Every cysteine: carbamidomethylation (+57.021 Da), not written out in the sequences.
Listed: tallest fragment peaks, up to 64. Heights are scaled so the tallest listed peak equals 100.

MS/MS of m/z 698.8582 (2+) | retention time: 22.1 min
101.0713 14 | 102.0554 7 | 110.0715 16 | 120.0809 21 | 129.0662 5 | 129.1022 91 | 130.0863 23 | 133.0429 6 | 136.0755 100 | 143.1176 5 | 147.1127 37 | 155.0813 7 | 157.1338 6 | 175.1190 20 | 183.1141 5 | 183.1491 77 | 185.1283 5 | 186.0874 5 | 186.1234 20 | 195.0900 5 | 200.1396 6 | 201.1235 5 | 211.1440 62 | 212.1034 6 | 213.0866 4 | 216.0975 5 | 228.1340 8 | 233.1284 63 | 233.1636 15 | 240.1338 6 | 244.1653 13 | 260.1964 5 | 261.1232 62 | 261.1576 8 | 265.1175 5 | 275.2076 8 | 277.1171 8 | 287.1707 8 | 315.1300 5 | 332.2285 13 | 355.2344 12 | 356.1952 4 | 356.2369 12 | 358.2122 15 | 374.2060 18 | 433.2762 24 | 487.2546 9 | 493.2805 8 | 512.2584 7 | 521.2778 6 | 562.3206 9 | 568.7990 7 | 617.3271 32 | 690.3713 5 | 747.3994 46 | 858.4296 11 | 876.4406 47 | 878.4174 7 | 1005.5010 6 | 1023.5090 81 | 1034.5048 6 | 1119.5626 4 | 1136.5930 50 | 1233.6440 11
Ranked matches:
1) YPLFEGQETGKK - confident
Molecular formula: C64H97N15O20
Precursor error: -1.1 ppm
Explained intensity: 85%
Bonds covered: 11 of 11
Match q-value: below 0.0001
Protein match: Glycine--tRNA ligase (GARS1, P41250)
Organism: Homo sapiens
Measured neutral mass: 1395.702 Da
Residues whose order the peaks leave open: none
Peaks accounted for:
147.11	y1 +K
275.21	y2 +K
332.23	y3 +G
433.28	y4 +T
562.32	y5 +E
690.37	y6 +Q
747.40	y7 +G
876.44	y8 +E
1023.51	y9 +F
512.26	y9 2+
1136.59	y10 +L
568.80	y10 2+
1233.64	y11 +P
617.33	y11 2+
261.12	b2 +YP
374.21	b3 +L
521.28	b4 +F
129.10	y1-H2O
130.09	y1-NH3
858.43	y8-H2O
1005.50	y9-H2O
1119.56	y10-NH3
356.20	b3-H2O
233.13	a2
493.28	a4
183.15	int PL-CO
186.09	int GQ
186.12	int GK
211.14	int PL
233.16	int LF-CO
261.16	int LF
277.12	int FE
287.17	int TGK
315.13	int EGQ
358.21	int PLF
487.25	int PLFE
101.07	imm. Q
102.06	imm. E
120.08	imm. F
136.08	imm. Y

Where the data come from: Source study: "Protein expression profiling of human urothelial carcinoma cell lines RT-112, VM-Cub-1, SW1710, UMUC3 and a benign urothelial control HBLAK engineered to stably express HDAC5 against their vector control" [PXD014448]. Species: Homo sapiens. Sample conditions: strain: UM-UC-3; material: cultured cells; genotype: HDAC5 overexpression (lentiviral); health: urothelial carcinoma; medium: DMEM GlutaMAX with 10% fetal calf serum. Proteolysis: trypsin. Mass spectrometer: Q Exactive. Fragmentation method: HCD.